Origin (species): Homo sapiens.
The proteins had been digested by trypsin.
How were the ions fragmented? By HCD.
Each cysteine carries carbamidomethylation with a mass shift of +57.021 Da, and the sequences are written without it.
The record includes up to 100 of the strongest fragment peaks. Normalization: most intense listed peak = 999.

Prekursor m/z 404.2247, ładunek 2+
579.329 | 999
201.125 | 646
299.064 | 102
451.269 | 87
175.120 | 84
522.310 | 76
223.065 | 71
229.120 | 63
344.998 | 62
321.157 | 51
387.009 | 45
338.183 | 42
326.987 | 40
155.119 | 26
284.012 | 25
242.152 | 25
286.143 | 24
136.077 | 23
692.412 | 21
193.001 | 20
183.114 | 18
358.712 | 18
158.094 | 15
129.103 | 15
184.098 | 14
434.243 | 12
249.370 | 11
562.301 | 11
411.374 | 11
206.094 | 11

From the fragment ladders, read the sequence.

Precursor: m/z 404.2247; charge: 2+; neutral mass: 806.435 Da.

The y-ion series, read from the C-terminus, with a start of 19.018 (water plus a proton):
y1 175.120: +156.102 = R
y2 338.183: +163.063 = Y
y3 451.269: +113.086 = L/I
y4 522.310: +71.041 = A
y5 579.329: +57.019 = G
y6 692.412: +113.083 = L/I
Taking the last y ion from MH+ leaves 115.03 = perhaps D

Stepping through the b ions from the N-terminus, beginning from a proton (1.007):
b2 229.120: +228.113 = a gap that could be D + L/I, or E + V, or M + P
b3 286.143: +57.023 = G

Result: [115.03]LGALYR, incomplete where a mass is shown. I and L are not distinguished.

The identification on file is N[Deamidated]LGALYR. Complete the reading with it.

115.03 Da is N[Deamidated], whose residues add up to 115.027.
Peptide mass: 806.429 Da (calculated).

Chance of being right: 0.99
Assigned peaks:
175.120 y1
338.183 y2
451.269 y3
522.310 y4
579.329 y5
692.412 y6
229.120 b2
286.143 b3
158.094 y1-NH3
321.157 y2-NH3
434.243 y3-NH3
562.301 y5-NH3
201.125 a2
242.152 int LGA
136.077 imm Y